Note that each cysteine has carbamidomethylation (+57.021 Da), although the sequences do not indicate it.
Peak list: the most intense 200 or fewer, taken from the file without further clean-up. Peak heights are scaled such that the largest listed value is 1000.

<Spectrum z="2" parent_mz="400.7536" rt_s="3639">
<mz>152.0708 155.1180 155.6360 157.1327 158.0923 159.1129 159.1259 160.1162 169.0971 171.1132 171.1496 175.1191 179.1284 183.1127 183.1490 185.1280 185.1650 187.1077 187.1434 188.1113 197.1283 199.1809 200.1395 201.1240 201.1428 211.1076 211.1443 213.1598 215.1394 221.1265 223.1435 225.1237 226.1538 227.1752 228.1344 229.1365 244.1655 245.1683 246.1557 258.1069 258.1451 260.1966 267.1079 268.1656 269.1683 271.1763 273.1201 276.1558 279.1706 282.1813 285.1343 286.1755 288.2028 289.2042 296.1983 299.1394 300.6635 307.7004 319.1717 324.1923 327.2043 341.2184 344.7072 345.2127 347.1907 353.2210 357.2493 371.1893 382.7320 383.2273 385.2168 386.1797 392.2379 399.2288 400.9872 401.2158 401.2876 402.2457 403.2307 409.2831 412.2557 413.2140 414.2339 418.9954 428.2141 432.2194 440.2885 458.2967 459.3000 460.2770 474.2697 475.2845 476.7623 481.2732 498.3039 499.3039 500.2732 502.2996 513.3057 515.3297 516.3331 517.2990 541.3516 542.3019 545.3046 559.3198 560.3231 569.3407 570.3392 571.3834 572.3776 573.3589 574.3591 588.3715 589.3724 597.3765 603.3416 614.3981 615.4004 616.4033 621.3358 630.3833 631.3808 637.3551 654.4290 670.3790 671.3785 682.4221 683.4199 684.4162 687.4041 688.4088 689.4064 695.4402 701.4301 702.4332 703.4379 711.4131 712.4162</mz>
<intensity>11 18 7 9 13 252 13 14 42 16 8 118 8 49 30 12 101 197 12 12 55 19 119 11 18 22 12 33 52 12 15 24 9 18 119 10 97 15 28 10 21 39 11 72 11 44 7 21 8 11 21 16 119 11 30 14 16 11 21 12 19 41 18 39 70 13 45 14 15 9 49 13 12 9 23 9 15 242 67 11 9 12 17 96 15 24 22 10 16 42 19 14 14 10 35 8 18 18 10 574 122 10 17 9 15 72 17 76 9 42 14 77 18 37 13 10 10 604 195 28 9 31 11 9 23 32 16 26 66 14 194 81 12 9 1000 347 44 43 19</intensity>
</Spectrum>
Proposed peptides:
1. VSVINIR [high]
Theoretical neutral mass: 799.4916 Da; Precursor mass error: +1.3 ppm; Backbone bonds with an ion: 5 of 6; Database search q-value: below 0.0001; Protein's organism: Aquifex aeolicus; Order taken from the database: I4-N5
Identified fragments: 701.4301 y6; 614.3981 y5; 515.3297 y4; 702.4332 y6 13C; 159.1129 a2; 187.1077 b2; 615.4004 y5 13C; 516.3331 y4 13C; 288.2028 y2; 175.1191 y1; 185.1650 internal VI-CO; 268.1656 b3-H2O; 683.4199 y6-H2O; 385.2168 y3-NH3; 271.1763 y2-NH3; 703.4379 y6 13C2; 169.0971 b2-H2O; 498.3039 y4-NH3; 213.1598 internal VI; 616.4033 y5 13C2; 440.2885 internal VINI; 327.2043 internal VIN; 414.2339 internal SVIN; 286.1755 b3; 160.1162 a2 13C; 158.0923 y1-NH3; 392.2379 p-NH3 2+; 188.1113 b2 13C; 307.7004 y5 2+; 269.1683 b3-H2O 13C; 289.2042 y2 13C; 513.3057 b5; 597.3765 y5-NH3; 499.3039 y4-NH3 13C
Probable co-eluting peptide: NLLLTPK (2+, m/z 399.76): 228.1344 b2; 244.1655 y2; 341.2184 b3; 345.2127 y3; 458.2967 y4; 571.3834 y5

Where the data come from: Source organism: Aquifex aeolicus. Sample details: strain: VF5; material: cells; medium: SME mineral medium with thiosulfate under H2/CO2; time: late exponential phase; extract: total protein extract (5% SDS), S-Trap digestion. Cleaved with trypsin. Spectra were recorded on Q Exactive using HCD fragmentation.